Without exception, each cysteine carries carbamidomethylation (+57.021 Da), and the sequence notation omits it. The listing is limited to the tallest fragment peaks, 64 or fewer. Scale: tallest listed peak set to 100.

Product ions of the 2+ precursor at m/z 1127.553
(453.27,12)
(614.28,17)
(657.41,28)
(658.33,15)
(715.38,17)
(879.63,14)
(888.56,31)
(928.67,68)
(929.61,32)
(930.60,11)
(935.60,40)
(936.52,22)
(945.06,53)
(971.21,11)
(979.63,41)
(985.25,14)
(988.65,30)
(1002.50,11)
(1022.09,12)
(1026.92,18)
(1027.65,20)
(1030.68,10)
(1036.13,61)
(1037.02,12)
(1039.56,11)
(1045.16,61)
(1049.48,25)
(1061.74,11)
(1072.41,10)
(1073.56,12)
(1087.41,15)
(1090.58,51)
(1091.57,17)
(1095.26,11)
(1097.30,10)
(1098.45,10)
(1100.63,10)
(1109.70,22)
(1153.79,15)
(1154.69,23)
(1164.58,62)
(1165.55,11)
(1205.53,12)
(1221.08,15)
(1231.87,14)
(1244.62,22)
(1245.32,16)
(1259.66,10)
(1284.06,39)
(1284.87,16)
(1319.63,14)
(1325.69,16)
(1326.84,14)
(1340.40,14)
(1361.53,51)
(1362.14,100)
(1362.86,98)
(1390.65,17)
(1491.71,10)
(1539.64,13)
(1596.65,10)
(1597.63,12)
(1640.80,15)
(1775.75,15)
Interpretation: SAERAVTGYNDPETGNIISLF
Confidence: 0.99
Next best: none
Calculated mass: 2253.0913 Da
Source protein: Desmoplakin (DSP, P15924)
Taxon: Homo sapiens
Peak assignments:
  1164.58 b11
  1045.16 b20++
  945.06 b18++
  1090.58 y10
  935.60 b9
  888.56 b17++
  988.65 b19++
  1049.48 b10
  1244.62 b12-NH3
  936.52 b9 isotope
  1390.65 b13
  614.28 b6
  715.38 b7
  1091.57 y10 isotope
  1640.80 y15
  1775.75 b17
  1319.63 y12
  1539.64 y14
  1073.56 y10-NH3
  1205.53 y11
  1165.55 b11 isotope
  1491.71 b14

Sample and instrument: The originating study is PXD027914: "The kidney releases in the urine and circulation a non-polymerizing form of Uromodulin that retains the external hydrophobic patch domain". The specimen is from Homo sapiens. Conditions of this sample: method: Orbitrap Fusion Lumos, chymotrypsin digest, CID. enzyme=chymotrypsin. Fragmentation was done with CID. Fragment m/z values are accurate only to about 0.5.